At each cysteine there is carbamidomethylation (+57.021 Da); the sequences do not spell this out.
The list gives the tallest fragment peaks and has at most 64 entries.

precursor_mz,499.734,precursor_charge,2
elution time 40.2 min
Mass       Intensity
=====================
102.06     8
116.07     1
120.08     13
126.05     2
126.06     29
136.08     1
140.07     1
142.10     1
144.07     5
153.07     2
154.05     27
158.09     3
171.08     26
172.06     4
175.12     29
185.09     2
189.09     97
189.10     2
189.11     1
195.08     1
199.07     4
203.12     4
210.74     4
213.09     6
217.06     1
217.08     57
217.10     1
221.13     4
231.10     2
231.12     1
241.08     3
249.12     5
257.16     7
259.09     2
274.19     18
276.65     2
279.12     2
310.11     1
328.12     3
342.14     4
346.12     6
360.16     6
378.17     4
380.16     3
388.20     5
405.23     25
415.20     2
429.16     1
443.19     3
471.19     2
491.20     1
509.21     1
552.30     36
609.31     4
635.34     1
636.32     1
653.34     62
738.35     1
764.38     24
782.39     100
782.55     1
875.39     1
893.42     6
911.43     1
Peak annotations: {"102.06": "imm. E", "120.08": "imm. F", "158.09": "y1-NH3", "175.12": "y1", "189.09": "a2", "199.07": "b2-H2O", "203.12": "int MV-CO", "213.09": "int ET-H2O", "217.08": "b2", "221.13": "int TF-CO", "231.10": "int ET", "231.12": "int MV", "241.08": "int EE-H2O", "249.12": "int TF", "257.16": "y2-NH3", "259.09": "int EE", "274.19": "y2", "276.65": "y4++", "279.12": "int FM", "328.12": "b3-H2O", "346.12": "b3", "360.16": "int ETF-H2O", "378.17": "int ETF", "380.16": "int TFM", "388.20": "y3-NH3", "405.23": "y3", "429.16": "b4-H2O", "509.21": "int ETFM", "552.30": "y4", "635.34": "y5-H2O", "636.32": "y5-NH3", "653.34": "y5", "764.38": "y6-H2O", "782.39": "y6", "893.42": "y7-H2O", "911.43": "y7"}
Match: SEETFMVR
Conf.: 0.99
Mods: none
Molecular formula: C42H67N11O15S
Share of listed intensity explained: 81%
Backbone bonds with an ion: 7 of 7

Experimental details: The analysed material came from Clostridioides difficile 630. Conditions of this sample: strain: 630; material: spores; extract: total spore proteins, urea 8 M. Cleaved with trypsin. Fragmentation was carried out by HCD, with Q Exactive HF as the instrument.